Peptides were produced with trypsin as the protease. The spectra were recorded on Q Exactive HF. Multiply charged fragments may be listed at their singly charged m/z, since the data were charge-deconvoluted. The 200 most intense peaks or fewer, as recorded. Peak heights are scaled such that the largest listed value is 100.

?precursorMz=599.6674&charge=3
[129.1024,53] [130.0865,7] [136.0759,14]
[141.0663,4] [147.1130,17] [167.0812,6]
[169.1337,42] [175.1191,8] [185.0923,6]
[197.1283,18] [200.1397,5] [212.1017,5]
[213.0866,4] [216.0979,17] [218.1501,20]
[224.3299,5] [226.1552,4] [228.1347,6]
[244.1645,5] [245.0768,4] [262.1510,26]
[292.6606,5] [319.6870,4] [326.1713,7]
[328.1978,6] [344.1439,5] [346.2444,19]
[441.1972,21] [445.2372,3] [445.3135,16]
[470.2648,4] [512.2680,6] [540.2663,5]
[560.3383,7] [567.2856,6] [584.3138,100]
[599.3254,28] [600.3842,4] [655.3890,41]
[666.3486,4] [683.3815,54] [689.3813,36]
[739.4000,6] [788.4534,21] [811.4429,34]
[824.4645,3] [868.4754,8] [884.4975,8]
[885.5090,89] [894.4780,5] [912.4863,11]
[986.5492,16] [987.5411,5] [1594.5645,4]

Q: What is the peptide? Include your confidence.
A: {"LREANVQTPVEDVKAK": "99%"}

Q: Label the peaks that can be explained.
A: y1-18 = 129.1024, y1-17 = 130.0865, y1 = 147.1130, internal PV-28 = 169.1337, internal PV = 197.1283, y2-18 = 200.1397, y2 = 218.1501, internal VQ = 228.1347, internal ED = 245.0768, b5^2 = 292.6606, internal PVE = 326.1713, internal VED = 344.1439, y3 = 346.2444, internal PVED = 441.1972, y4 = 445.3135, b4 = 470.2648, internal PVEDV = 540.2663, y5 = 560.3383, b5-17 = 567.2856, b5 = 584.3138, a6 = 655.3890, b6-17 = 666.3486, b6 = 683.3815, y6 = 689.3813, y7 = 788.4534, b7 = 811.4429, y8-17 = 868.4754, a8 = 884.4975, y8 = 885.5090, b8-18 = 894.4780, b8 = 912.4863, y9 = 986.5492